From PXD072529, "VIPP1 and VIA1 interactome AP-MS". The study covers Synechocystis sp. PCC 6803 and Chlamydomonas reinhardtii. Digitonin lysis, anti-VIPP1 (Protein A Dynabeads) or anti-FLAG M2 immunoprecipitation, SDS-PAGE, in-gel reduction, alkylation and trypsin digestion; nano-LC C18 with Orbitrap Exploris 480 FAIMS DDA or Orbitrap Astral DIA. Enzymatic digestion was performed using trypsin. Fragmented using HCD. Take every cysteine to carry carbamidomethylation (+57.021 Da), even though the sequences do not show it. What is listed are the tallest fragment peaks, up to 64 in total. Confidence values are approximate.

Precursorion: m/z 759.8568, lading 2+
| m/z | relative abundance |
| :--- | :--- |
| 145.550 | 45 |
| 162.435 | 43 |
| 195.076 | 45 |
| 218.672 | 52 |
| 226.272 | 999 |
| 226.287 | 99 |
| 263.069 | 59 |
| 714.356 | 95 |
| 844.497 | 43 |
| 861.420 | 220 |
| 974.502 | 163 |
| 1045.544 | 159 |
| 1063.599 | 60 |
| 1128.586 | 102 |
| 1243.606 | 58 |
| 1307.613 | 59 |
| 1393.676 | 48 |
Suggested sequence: NPDM[Oxidation]ALFQTFYR
How sure: probable
Modified residues: oxidation on M4
Calculated mass: 1517.6973 Da
Error: +1.1 ppm
Bond coverage: 5 of 11
Protein match: Coenzyme Q-binding protein COQ10 START domain-containing protein (CHLRE_09g400627v5, A0A2K3DEZ2)
Residues: 143-154
Organism: Chlamydomonas reinhardtii
Residues the ladder does not order: N1-P2, D3-M4, Q8-R12
Peak labels: 861.420 y6, 974.502 y7, 1045.544 y8, 1128.586 y9-64, 714.356 y5, 1307.613 y10, 1243.606 y10-64, 195.076 b2-17